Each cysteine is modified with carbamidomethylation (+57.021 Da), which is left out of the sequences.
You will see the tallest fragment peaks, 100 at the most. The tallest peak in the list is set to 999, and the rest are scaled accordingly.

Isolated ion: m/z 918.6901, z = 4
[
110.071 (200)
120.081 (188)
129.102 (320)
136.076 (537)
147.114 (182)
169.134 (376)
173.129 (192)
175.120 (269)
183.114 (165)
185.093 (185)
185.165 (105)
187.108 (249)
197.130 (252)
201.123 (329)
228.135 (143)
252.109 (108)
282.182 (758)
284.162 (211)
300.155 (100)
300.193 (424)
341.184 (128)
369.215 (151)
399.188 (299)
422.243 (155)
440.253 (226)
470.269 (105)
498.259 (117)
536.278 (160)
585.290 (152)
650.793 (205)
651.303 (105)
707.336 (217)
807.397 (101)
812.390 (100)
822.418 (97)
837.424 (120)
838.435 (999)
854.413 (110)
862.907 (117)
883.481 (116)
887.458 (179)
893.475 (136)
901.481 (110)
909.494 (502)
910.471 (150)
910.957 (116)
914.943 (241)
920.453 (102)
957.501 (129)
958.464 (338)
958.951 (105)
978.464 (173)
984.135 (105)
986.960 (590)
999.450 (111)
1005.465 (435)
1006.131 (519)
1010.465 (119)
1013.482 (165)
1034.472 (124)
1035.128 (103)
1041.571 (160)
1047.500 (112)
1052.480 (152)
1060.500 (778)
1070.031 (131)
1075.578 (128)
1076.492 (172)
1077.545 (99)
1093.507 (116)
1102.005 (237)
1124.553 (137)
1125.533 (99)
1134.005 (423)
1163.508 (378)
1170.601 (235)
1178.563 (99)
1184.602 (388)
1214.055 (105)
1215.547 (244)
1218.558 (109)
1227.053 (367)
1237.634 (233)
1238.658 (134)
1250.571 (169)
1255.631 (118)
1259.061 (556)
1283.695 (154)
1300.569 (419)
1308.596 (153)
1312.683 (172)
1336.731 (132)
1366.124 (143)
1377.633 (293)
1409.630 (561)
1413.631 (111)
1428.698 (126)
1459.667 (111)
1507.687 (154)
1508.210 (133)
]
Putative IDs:
* ISVLSASPVSDVSYM(+15.99)FGSSQSLLHSSNSSHQSSSR, near certain
Formula: C153H243N45O58S | Share of listed intensity explained: 54% | Bonds covered: 20 of 34 | Organism: Homo sapiens
Peak annotations: 110.071 = Imm-H, 120.081 = Imm-F, 136.076 = Imm-Y, 169.134 = PV-CO internal, 173.129 = a_2, 175.120 = y_1, 183.114 = b_2-H2O, 185.093 = SP internal, 187.108 = SV internal, 197.130 = PV internal, 201.123 = b_2, 282.182 = b_3-H2O, 284.162 = SPV internal, 300.193 = b_3, 399.188 = PVSD internal, 498.259 = PVSDV internal, 585.290 = PVSDVS internal, 650.793 = y_12²⁺, 707.336 = y_13²⁺, 807.397 = y_15²⁺, 862.907 = y_16-NH3²⁺, 914.943 = y_17²⁺, 958.464 = y_18²⁺, 978.464 = y_19-NH3²⁺, 986.960 = y_19²⁺, 1005.465 = y_28³⁺, 1034.472 = y_29³⁺, 1060.500 = y_20²⁺, 1076.492 = y_10, 1134.005 = y_21²⁺, 1163.508 = y_11, 1215.547 = y_22²⁺, 1250.571 = y_23-NH3²⁺, 1259.061 = y_23²⁺, 1300.569 = y_12, 1308.596 = y_24²⁺, 1366.124 = y_25²⁺, 1377.633 = y_26-CH4SO²⁺, 1409.630 = y_26²⁺, 1413.631 = y_13, 1507.687 = y_28²⁺

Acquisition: The analysed material came from Homo sapiens. Sample conditions: material: integrin adhesion complexes from keratinocytes; time: 72 h culture; extract: DTBP-crosslinked integrin adhesion complex isolation, in-gel trypsin digestion. Protease: trypsin. The measurements were made on Q Exactive HF.